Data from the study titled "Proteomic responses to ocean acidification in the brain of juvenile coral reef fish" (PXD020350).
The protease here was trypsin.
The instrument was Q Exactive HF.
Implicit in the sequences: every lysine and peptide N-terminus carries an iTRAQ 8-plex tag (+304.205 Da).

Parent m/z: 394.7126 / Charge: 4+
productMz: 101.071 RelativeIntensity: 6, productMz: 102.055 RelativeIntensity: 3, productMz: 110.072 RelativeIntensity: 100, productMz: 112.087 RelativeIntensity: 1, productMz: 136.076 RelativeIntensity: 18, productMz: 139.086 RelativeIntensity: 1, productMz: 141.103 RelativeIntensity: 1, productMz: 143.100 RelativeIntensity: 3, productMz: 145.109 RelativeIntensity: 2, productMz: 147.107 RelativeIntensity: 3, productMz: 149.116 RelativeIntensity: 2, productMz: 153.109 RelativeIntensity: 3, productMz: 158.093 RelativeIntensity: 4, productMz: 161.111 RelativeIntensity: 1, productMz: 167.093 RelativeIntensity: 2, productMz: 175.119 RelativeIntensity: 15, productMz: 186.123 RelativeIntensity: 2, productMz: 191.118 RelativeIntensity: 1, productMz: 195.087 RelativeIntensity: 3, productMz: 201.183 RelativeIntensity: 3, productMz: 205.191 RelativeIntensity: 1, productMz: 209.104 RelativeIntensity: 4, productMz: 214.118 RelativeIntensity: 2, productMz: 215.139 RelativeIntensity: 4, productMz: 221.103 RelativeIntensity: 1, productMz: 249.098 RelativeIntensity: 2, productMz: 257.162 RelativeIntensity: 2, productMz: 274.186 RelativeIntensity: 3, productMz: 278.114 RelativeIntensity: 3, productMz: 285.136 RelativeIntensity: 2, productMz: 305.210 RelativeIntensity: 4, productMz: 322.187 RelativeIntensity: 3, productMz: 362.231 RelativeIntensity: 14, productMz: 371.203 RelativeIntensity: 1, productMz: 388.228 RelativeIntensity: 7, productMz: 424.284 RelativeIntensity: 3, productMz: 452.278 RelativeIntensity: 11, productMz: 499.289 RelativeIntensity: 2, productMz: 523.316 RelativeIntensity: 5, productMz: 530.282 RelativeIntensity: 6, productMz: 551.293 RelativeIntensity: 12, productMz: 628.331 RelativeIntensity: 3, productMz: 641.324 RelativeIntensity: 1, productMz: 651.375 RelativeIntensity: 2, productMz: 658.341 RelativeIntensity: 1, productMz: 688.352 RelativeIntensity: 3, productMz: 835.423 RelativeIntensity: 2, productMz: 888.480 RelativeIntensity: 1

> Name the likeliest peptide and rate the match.
#1 GHEIFHYNVR, 99%

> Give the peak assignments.
  102.055 immonium E
  110.072 immonium H
  112.087 immonium R-NH3
  136.076 immonium Y
  158.093 y1-NH3
  175.119 y1
  186.123 int. NV-CO
  214.118 int. NV
  257.162 y2-NH3
  274.186 y2
  278.114 int. YN
  285.136 int. FH
  305.210 cleaved tag
  362.231 b1
  371.203 y3-NH3
  388.228 y3
  499.289 b2
  530.282 y8-H2O^2+
  551.293 y4
  628.331 b3
  688.352 y5
  835.423 y6
  888.480 b5

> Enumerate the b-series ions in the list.
b1, b2, b3 and b5.

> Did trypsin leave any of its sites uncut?
Missed cleavages: none.

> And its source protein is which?
Hemopexin (A0A3Q1EJR0), residues 188 to 197.

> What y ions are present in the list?
y1, y2, y3, y4, y5 and y6.